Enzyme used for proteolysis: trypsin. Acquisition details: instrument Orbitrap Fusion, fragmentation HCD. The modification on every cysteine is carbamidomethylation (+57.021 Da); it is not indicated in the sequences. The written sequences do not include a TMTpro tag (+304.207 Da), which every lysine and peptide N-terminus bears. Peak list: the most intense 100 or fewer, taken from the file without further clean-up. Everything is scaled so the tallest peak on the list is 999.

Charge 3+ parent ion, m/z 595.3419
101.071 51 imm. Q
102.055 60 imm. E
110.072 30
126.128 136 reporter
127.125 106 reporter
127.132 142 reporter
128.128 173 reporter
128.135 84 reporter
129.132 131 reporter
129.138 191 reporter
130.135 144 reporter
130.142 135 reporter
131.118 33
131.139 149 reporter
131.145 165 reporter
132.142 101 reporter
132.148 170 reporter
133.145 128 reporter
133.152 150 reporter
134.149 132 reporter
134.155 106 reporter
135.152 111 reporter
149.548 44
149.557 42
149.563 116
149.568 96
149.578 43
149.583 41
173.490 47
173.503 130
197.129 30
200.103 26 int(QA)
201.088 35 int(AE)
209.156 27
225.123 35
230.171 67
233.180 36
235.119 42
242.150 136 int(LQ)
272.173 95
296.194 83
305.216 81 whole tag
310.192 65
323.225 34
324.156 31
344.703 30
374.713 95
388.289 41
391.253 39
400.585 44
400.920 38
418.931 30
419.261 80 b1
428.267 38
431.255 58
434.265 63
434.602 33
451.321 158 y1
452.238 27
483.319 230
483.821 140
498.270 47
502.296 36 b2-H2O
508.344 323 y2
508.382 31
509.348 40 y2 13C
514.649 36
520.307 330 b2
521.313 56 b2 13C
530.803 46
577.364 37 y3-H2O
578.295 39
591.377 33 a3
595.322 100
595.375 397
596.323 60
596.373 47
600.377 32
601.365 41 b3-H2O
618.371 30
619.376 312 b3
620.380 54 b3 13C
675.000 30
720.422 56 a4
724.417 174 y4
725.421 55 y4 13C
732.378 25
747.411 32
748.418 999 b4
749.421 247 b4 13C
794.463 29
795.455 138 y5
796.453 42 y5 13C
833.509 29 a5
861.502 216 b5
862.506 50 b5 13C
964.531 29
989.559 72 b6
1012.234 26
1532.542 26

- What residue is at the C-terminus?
  Lysine, written K.

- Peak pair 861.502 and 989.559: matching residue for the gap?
  Measured gap 128.057 versus residue mass 128.059: a match to glutamine (Q).

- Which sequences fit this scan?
  1. NTVELQAESGK | 99%